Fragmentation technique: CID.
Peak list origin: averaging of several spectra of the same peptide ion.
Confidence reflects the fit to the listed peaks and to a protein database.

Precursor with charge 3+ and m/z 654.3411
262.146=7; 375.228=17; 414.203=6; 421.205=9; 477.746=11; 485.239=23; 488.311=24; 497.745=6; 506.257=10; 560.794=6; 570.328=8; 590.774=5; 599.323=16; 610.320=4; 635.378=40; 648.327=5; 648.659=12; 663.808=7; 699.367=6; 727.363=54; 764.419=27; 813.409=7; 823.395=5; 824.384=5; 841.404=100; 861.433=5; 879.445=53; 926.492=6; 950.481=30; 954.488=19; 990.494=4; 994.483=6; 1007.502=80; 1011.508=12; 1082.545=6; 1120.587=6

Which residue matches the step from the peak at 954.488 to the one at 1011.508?
That is a gap of 57.020, so it matches glycine (G) (residue mass 57.021).

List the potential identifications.
RQEAIENLGADEFLISR, probability 99%

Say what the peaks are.
* 262.146 = y2+ +SR
* 375.228 = y3+ +I
* 488.311 = y4+ +L
* 635.378 = y5+ +F
* 764.419 = y6+ +E
* 879.445 = y7+ +D
* 950.481 = y8+ +A
* 1007.502 = y9+ +G
* 1120.587 = y10+ +L
* 560.794 = y10++
* 414.203 = b3+ +RQE
* 485.239 = b4+ +A
* 727.363 = b6+ +IE
* 841.404 = b7+ +N
* 421.205 = b7++
* 954.488 = b8+ +L
* 477.746 = b8++
* 1011.508 = b9+ +G
* 506.257 = b9++
* 1082.545 = b10+ +A
* 663.808 = b12++ +DE
* 861.433 = y7-H2O+
* 823.395 = b7-H2O+
* 824.384 = b7-NH3+
* 994.483 = b9-NH3+
* 497.745 = b9-NH3++
* 590.774 = b11-NH3++
* 699.367 = a6+
* 813.409 = a7+
* 926.492 = a8+
* 648.327 = precursor-H2O+++
* 648.659 = precursor-NH3+++

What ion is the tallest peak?
At m/z 841.404: b7+, corresponding to the first 7 residues (RQEAIEN), charge 1+.

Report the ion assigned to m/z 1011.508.
m/z: 1011.508 | Ion: b9+ | Description: the first 9 residues (RQEAIENLG), charge 1+

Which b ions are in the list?
b3, b4, b6, b7, b8, b9, b10 and b12.